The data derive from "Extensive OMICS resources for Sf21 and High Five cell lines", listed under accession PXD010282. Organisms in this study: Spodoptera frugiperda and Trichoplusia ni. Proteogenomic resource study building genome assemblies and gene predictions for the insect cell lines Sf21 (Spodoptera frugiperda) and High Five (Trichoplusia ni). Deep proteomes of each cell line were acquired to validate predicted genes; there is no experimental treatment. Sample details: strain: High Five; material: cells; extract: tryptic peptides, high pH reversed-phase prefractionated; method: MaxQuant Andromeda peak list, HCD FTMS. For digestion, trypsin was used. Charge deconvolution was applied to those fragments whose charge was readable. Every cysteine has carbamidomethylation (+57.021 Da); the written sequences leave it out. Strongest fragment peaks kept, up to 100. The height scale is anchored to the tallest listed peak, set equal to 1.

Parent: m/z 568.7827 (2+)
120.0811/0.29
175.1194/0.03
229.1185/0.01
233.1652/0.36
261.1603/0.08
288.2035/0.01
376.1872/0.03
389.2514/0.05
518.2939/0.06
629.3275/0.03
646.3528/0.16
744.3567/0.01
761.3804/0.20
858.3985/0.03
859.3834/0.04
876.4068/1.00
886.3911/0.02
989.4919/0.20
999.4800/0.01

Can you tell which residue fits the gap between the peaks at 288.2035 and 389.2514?
The peaks are 101.0479 apart, matching threonine (T) with residue mass 101.0477.

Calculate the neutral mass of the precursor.
Neutral mass: 1135.551 Da; formula: (m/z − 1.00728) × 2.

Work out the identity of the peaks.
175.1194: y(1); 288.2035: y(2); 389.2514: y(3); 518.2939: y(4); 646.3528: y(5); 761.3804: y(6); 876.4068: y(7); 989.4919: y(8); 261.1603: b(2); 376.1872: b(3); 629.3275: y(5)-NH3; 744.3567: y(6)-NH3; 858.3985: y(7)-H2O; 859.3834: y(7)-NH3; 233.1652: a(2); 229.1185: int LD; 120.0811: F immonium

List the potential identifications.
FLDDQETLR
Certainty: 0.99

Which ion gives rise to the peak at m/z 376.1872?
The ion at m/z 376.1872 is b(3), corresponding to the first 3 residues (FLD), charge 1+.

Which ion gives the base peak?
Ion y(7) is the peak at m/z 876.4068: the last 7 residues (DDQETLR), charge 1+.

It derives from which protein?
Uncharacterized protein LOC113504326 (LOC113504326, A0A7E5WNY4, Trichoplusia ni), residues 25 to 33.

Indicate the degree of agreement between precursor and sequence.
Calc. m/z 568.7828, error -0.1 ppm.